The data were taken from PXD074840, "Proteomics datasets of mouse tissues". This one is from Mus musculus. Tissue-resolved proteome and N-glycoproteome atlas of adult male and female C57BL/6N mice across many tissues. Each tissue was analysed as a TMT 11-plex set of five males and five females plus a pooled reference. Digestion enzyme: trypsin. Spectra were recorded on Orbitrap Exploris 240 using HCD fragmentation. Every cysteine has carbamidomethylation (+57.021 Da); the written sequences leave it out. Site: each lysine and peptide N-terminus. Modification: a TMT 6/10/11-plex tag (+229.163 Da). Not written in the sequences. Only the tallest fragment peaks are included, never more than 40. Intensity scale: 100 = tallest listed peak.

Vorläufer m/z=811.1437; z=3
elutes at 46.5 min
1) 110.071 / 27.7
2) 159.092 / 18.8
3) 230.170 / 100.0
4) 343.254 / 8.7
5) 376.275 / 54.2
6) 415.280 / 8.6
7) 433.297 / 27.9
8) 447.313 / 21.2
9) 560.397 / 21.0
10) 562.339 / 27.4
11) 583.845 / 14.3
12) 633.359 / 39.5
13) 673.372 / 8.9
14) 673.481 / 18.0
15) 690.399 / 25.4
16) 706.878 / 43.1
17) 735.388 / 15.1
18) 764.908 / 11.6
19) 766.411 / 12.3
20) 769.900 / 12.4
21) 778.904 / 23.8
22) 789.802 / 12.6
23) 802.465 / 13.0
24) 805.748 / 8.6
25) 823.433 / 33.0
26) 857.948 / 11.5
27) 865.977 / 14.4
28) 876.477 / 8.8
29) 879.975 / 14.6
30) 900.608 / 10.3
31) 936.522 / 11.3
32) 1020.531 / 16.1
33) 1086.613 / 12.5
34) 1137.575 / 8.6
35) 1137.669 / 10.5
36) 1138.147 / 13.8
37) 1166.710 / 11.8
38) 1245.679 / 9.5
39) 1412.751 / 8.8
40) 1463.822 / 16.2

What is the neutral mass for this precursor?
2430.409 Da. Working: subtract the proton mass 1.00728 from the m/z, then multiply by 3.

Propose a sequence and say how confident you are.
LGETYKDHENIIIAK [very strong, 99%]

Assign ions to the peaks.
110.071 [immonium H] | 230.170 [tag ion] | 343.254 [b1] | 376.275 [y1] | 447.313 [y2] | 560.397 [y3] | 633.359 [b7^2] | 673.481 [y4] | 766.411 [b9^2] | 823.433 [b10^2] | 879.975 [b11^2] | 900.608 [y6] | 936.522 [b12^2] | 1166.710 [y8]

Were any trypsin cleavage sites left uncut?
The number of missed sites is 1: after K6.

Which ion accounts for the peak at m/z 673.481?
m/z 673.481 is assigned as y4, that is, the last 4 residues (IIAK), charge 1+.